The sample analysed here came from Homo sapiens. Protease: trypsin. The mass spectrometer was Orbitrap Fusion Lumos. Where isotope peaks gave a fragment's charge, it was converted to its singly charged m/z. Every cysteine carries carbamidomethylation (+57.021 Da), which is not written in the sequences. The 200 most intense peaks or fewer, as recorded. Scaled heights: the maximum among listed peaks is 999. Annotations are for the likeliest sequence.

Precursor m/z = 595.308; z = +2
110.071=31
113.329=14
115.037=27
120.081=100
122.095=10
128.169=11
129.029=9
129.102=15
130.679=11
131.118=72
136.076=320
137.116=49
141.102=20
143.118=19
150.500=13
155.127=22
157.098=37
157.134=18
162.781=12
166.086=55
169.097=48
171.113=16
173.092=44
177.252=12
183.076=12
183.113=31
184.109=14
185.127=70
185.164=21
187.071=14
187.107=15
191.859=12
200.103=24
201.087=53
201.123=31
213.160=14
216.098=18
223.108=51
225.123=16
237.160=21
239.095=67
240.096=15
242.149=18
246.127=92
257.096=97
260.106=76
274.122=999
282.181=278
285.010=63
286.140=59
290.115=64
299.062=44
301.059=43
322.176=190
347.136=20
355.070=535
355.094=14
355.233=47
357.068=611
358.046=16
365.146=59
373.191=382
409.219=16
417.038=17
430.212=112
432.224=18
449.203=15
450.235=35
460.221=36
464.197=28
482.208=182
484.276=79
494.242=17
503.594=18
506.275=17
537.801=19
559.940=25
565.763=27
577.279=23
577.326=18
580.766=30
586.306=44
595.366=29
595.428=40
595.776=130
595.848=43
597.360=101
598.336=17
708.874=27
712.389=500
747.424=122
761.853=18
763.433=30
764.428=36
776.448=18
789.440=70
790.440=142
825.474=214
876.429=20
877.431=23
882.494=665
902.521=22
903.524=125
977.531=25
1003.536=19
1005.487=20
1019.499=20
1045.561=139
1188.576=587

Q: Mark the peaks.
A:
mz,ion
136.076,Imm-Y
185.127,y1
286.140,int. GLD
290.115,b3-H2O
347.136,b4-H2O
355.233,y3
365.146,b4
449.203,int. YGLD
460.221,b5-H2O
484.276,y4
586.306,precursor-H2O++
597.360,y5
712.389,y6
825.474,y7
882.494,y8
1005.487,b10
1045.561,y9

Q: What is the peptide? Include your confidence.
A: GSYGLDLEAVR[Label:13C(6)15N(4)]
Match probability: 99%

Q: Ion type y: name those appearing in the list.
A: y1, y3, y4, y5, y6, y7, y8 and y9.

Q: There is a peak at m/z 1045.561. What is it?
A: m/z 1045.561 is identified as y9, representing the last 9 residues (YGLDLEAVR), charge 1+.